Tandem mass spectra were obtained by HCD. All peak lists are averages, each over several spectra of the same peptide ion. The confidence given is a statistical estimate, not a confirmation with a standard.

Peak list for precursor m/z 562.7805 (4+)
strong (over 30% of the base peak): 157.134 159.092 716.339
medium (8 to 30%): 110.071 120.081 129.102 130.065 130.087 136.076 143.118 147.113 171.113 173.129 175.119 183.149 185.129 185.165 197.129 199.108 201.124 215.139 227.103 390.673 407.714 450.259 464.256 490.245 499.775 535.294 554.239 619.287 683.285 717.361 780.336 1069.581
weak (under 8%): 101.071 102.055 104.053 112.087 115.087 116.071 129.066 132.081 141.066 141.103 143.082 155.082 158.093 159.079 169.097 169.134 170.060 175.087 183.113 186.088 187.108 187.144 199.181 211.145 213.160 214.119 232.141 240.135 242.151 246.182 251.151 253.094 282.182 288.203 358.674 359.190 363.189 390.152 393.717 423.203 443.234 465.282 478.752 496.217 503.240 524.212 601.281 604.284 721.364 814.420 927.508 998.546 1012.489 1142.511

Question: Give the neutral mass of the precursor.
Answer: M = (m/z − 1.00728) × 4 = 2247.093 Da.

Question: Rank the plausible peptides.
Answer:
1) ITIHHDPIAAVNWPEMTM(ox)R, very likely, 85%
2) ITIHHDPIAAVNWPEM(ox)TMR, long shot, 15%
Too few site-determining ions to place the modification firmly.

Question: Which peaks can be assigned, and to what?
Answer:
* 159.092 = immonium W
* 716.339 = y6-CH4SO
* 157.134 = IA-CO internal
* 717.361 = b6
* 175.119 = y1
* 110.071 = immonium H
* 499.775 = b9 2+
* 619.287 = y5-CH4SO
* 490.245 = y4-CH4SO
* 780.336 = y6
* 464.256 = b8 2+
* 407.714 = b7 2+
* 143.118 = AV-CO internal
* 535.294 = b10 2+
* 1069.581 = b10
* 683.285 = y5
* 554.239 = y4
* 227.103 = PE internal
* 183.149 = PI-CO internal
* 215.139 = b2
* 185.129 = IA internal
* 171.113 = AV internal
* 197.129 = b2-H2O
* 199.108 = PE-CO internal
* 390.673 = y6 2+
* 187.144 = a2
* 814.420 = b7
* 359.190 = b6 2+
* 998.546 = b9
* 102.055 = immonium E
* 390.152 = HHD internal
* 158.093 = y1-NH3
* 214.119 = VN internal
* 253.094 = HD internal
* 358.674 = y6-CH4SO 2+
* 423.203 = y3
* 927.508 = b8
* 503.240 = IHHD internal
* 211.145 = PI internal
* 465.282 = b4
* 143.082 = AA internal
* 115.087 = AA-CO internal
* 251.151 = IH internal
* 104.053 = immonium M
* 282.182 = PIA internal
* 242.151 = AAV internal
* 112.087 = immonium R-NH3

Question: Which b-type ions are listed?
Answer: b2, b4, b6, b7, b8, b9 and b10.

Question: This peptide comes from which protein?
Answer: Cation efflux system protein CusF (cusF, P77214), residues 54 to 72.